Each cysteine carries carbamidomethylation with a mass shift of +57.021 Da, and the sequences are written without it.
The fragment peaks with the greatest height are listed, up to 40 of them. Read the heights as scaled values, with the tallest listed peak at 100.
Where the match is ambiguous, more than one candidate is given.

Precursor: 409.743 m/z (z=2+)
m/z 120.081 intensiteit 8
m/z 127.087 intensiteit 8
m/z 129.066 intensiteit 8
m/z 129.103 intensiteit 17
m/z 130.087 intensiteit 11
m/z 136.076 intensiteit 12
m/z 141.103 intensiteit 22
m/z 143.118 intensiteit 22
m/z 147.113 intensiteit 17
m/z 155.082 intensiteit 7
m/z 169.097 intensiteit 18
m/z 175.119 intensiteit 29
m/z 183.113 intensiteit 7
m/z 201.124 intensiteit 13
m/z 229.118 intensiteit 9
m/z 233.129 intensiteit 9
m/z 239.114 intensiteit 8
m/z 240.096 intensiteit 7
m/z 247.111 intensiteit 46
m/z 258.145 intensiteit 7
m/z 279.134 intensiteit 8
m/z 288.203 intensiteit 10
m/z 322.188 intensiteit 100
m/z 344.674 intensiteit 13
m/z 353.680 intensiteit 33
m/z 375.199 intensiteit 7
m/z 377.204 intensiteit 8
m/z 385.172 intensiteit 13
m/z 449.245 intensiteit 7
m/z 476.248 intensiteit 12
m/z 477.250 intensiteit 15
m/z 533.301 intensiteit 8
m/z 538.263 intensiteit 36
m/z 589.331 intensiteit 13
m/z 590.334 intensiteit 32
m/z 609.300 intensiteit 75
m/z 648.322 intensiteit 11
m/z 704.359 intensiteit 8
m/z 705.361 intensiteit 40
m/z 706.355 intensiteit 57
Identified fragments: none made
Rank 1: unknown
Neutral mass: 817.471 Da

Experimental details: Organism: Moorella thermoacetica ATCC 39073. The sample: strain: ATCC 39073. Digestion of the proteins employed trypsin. Fragment spectra were generated by HCD and measured on Orbitrap Fusion Lumos.